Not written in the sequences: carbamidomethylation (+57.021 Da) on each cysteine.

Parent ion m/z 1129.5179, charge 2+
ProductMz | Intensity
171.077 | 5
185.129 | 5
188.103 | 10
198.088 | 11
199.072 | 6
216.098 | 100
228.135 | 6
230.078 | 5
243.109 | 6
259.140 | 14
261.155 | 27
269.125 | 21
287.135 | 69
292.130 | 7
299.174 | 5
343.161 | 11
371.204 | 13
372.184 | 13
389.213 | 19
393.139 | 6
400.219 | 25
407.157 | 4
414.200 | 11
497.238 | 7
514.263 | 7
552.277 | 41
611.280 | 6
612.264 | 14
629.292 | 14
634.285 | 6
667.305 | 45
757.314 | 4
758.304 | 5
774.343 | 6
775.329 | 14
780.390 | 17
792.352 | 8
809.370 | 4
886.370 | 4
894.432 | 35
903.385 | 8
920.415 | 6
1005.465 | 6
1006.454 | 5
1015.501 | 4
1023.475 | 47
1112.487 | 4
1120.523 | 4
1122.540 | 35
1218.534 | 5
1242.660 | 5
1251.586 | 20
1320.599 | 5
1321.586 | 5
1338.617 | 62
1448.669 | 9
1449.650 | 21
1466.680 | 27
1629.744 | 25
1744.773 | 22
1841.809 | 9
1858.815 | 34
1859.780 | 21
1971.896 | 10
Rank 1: unassigned

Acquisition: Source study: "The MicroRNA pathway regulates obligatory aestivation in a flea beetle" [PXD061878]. Taxon: Psylliodes chrysocephalus. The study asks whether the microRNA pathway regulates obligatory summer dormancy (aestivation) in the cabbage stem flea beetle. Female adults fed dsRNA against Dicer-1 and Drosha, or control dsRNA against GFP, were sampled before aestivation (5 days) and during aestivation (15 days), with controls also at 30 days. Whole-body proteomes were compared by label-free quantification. Recorded for this sample: material: whole body, adult females (pool of 4). Digestion protease: trypsin. Fragment spectra were generated by HCD and measured on Q Exactive.